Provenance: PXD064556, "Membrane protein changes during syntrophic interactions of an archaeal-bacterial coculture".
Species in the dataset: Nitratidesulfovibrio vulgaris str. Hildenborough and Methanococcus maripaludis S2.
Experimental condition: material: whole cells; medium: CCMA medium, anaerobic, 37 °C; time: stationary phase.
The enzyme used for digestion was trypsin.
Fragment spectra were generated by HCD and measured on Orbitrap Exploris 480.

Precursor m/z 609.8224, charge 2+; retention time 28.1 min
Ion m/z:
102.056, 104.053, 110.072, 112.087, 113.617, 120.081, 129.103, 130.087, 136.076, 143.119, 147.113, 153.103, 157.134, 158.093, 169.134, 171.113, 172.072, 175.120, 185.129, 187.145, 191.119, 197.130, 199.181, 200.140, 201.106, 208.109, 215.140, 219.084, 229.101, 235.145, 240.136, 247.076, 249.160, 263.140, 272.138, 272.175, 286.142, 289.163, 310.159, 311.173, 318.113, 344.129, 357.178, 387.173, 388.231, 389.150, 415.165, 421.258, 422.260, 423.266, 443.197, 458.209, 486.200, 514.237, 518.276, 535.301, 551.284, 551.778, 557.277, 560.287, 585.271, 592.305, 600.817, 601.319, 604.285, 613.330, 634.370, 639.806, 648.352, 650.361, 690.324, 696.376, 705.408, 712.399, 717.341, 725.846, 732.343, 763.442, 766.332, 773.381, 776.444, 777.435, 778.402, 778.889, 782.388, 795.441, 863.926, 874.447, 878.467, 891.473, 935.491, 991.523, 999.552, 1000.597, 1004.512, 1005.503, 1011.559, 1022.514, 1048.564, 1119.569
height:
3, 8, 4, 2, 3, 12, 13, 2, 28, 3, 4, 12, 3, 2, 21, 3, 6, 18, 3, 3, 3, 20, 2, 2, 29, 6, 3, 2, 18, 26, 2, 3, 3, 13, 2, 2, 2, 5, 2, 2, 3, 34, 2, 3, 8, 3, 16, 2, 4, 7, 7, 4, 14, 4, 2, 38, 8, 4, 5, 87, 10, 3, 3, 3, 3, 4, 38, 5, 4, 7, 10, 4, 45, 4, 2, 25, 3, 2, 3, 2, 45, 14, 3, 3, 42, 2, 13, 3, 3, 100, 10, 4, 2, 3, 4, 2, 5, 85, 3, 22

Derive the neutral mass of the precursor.
It comes to 1217.630 Da, via (m/z − 1.00728) × 2.

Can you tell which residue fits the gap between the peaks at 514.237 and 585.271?
A gap of 71.034 fits alanine (A), residue mass 71.037.

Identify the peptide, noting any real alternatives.
- VPMDAAVFVNR (99%)

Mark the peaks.
891.473 y8, 560.287 y10²⁺, 1022.514 y9, 776.444 y7, 705.408 y6, 634.370 y5, 535.301 y4, 344.129 PMD internal, 201.106 PM-CO internal, 1119.569 y10, 169.134 a2, 197.130 b2, 175.120 y1, 229.101 PM internal, 415.165 PMDA internal, 486.200 PMDAA internal, 120.081 imm(F), 585.271 b6, 104.053 imm(M), 388.231 y3, 551.284 y10-H2O²⁺, 443.197 b4, 289.163 y2, 557.277 a6, 551.778 y10-NH3²⁺, 1004.512 y9-H2O, 514.237 b5, 143.119 AV-CO internal, 601.319 p-H2O²⁺+i, 318.113 MDA internal, 247.076 MD internal, 389.150 MDAA internal, 874.447 y8-NH3, 600.817 p-H2O²⁺, 171.113 AV internal, 272.138 y2-NH3, 518.276 y4-NH3, 112.087 imm(R-NH3), 357.178 DAAV internal, 310.159 b3-H2O, 158.093 y1-NH3

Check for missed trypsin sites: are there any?
No, none.

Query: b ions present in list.
b2, b4, b5 and b6.